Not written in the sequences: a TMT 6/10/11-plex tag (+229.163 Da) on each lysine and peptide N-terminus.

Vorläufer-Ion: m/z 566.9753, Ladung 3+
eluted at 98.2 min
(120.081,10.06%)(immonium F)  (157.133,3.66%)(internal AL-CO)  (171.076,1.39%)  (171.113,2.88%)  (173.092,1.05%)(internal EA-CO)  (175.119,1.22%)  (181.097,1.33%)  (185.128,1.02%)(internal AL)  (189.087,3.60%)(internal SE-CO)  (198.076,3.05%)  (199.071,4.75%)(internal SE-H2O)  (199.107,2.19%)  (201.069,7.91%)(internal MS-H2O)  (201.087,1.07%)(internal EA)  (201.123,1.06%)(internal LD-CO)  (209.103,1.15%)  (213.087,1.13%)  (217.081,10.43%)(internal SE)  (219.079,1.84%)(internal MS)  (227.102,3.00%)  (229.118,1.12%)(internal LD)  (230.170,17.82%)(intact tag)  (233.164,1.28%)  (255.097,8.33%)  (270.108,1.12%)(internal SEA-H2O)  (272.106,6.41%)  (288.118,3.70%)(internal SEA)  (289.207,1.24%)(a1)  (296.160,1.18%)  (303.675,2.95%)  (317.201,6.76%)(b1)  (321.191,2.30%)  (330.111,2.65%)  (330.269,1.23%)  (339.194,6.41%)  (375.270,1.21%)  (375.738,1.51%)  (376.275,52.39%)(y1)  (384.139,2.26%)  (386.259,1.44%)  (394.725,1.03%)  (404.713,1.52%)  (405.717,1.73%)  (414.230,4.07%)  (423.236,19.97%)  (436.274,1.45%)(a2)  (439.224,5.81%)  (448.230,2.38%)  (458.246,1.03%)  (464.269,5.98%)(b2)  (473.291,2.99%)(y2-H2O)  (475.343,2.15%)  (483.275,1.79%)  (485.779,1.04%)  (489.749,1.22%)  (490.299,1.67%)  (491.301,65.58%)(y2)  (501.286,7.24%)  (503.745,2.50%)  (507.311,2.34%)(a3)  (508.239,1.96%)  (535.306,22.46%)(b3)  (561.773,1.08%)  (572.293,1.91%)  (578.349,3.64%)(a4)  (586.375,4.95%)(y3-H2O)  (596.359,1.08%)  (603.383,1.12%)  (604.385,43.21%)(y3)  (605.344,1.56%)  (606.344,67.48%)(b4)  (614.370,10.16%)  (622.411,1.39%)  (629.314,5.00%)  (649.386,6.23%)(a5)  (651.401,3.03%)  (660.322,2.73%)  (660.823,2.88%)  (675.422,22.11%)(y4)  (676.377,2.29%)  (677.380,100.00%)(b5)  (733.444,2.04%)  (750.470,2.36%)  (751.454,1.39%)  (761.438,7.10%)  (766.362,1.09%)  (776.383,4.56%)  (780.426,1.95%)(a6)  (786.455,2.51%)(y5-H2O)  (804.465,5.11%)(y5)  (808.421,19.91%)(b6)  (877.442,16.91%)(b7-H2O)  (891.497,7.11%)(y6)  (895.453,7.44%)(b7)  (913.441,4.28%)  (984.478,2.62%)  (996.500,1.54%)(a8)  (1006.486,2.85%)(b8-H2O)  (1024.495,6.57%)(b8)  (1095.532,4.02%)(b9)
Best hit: SFAAAMSEALDK
Est. probability: 99%
Not ruled out: none close
Formula: C69[13C]8H125N15[15N]2O23S; Error: -1.4 ppm; Matched intensity: 76%; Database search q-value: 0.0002; Neutral mass: 1697.904 Da; Stretches of unproven order: none

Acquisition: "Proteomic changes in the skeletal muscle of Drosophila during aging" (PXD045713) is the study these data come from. Taxon: Drosophila melanogaster. Experimental condition: run type: fraction series; strain: w1118; material: thorax (skeletal muscle), male; mixed conditions: age 1 week and 8 weeks; fraction: 1. The sample was digested using trypsin. Precursors were fragmented using HCD; instrument: Orbitrap Fusion.